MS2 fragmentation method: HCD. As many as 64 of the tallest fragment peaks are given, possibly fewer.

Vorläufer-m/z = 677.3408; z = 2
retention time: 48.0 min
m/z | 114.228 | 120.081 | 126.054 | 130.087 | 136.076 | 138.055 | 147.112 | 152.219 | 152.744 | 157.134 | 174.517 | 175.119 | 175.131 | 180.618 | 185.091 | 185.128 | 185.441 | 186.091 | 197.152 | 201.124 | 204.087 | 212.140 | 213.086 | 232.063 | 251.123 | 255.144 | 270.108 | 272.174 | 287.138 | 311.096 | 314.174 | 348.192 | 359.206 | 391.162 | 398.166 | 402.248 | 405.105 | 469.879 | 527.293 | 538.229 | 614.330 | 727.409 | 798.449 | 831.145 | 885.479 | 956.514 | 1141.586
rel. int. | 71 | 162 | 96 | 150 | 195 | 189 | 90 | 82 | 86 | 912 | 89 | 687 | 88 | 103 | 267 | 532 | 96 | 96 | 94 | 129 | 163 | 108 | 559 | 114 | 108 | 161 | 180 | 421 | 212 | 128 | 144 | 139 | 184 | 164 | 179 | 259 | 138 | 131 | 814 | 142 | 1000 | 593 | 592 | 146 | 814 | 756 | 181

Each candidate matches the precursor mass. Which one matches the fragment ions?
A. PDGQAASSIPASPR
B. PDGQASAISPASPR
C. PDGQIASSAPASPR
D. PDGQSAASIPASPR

Candidate B, PDGQASAISPASPR.

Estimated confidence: 99%
Fragment ions: y6 (614.330) | int AI-CO (157.134) | y5 (527.293) | y9 (885.479) | y10 (956.514) | y1 (175.119) | y7 (727.409) | y8 (798.449) | b2 (213.086) | int AI (185.128) | y2 (272.174) | a2 (185.091) | y3 (359.206) | y12 (1141.586) | b3 (270.108) | b4 (398.166) | y2-NH3 (255.144) | b6-H2O (538.229) | int IS (201.124)